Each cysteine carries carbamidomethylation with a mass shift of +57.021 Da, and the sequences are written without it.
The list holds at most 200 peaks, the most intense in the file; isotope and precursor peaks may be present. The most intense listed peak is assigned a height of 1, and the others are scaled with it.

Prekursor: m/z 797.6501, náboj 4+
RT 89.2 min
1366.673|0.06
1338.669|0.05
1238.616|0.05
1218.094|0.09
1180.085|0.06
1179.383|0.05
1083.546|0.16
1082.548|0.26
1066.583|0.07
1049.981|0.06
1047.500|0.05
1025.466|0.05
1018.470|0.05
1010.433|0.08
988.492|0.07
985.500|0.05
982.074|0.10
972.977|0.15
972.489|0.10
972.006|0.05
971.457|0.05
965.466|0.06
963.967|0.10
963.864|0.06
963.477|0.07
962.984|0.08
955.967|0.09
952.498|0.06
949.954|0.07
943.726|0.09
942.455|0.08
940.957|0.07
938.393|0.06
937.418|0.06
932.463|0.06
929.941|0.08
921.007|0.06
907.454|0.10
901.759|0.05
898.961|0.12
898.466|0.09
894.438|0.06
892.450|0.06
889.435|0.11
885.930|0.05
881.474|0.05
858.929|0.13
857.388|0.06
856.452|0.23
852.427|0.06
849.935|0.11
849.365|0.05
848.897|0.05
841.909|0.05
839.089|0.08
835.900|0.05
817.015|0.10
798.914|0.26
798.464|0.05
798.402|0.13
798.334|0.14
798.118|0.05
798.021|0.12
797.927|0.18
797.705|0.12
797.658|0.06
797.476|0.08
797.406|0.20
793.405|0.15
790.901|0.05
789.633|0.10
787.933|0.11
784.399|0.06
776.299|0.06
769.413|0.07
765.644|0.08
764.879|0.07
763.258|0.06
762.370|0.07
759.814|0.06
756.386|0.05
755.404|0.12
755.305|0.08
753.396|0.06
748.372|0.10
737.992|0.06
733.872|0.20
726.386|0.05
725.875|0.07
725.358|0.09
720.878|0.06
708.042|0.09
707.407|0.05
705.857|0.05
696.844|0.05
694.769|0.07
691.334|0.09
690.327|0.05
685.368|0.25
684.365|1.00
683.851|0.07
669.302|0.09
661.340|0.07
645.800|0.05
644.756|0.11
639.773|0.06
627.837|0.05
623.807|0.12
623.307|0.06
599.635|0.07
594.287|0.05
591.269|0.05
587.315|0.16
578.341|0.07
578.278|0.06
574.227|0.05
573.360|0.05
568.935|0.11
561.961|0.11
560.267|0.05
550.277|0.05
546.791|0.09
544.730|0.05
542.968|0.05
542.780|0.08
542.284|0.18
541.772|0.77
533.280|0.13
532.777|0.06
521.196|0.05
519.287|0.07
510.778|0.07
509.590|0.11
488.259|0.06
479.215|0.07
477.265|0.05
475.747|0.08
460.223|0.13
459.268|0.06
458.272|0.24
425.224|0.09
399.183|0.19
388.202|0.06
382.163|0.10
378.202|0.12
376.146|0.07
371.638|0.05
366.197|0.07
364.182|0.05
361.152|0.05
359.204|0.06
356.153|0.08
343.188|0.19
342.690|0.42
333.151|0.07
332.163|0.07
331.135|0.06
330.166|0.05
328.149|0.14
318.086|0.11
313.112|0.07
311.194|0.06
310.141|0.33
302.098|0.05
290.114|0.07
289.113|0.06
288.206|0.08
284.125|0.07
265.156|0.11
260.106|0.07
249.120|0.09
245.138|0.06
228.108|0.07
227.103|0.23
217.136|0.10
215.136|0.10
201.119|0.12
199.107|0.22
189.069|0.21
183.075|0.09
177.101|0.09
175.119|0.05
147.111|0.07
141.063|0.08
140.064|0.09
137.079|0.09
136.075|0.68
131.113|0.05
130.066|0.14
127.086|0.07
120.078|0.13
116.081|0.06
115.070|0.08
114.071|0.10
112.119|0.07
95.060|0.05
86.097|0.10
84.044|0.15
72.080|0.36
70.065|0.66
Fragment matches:
- imm P, 70.07
- imm V, 72.08
- imm E-18, 84.04
- imm L/I, 86.10
- imm F, 120.08
- imm Y, 136.08
- imm Y 13C, 137.08
- y1, 175.12
- b2, 189.07
- internal PE-28, 199.11
- internal PE, 227.10
- internal PE 13C, 228.11
- b3, 260.11
- internal PET-18, 310.14
- internal PET, 328.15
- internal TVE, 330.17
- y6(2+), 342.69
- y3, 359.20
- y7(2+), 378.20
- y4, 458.27
- b5, 460.22
- y10-18(2+), 532.78
- y10(2+), 541.77
- y5, 587.32
- y11(2+), 623.31
- y6, 684.37
- y6 13C, 685.37
- b14-17(2+), 725.36
- b14(2+), 733.87
- y7, 755.40
- y15-18(2+), 852.43
- y8, 856.45
- b8, 881.47
- b17-18(2+), 898.47
- b17-17(2+), 898.96
- b9, 952.50
- b18-18(2+), 962.98
- b18-18(2+) 13C, 963.48
- y9, 985.50
- y10, 1082.55
- y10 13C, 1083.55
Assignment: GMAVTLK(+43.01)HALDGQTFTVEYPETAPEVSPR - speculative

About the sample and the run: Taxonomy: Haloferax mediterranei ATCC 33500. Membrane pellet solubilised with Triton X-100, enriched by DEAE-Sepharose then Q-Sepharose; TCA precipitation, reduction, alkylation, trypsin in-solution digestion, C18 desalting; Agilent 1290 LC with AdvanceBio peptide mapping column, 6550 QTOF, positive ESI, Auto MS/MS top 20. Sample conditions: strain: R-4 (ATCC 33500); material: membrane fraction (detergent micelles); genotype: wild type; treatment: anaerobic with 50 mM nitrate (denitrifying); time: 6 days anaerobic incubation; medium: 20% salt water with 0.5% yeast extract; extract: Triton X-100 solubilised membrane proteins; method: reversed-phase peptide LC, positive ESI QTOF, Auto MS/MS. Digestion was done with trypsin. Note that fragmentation was by CID.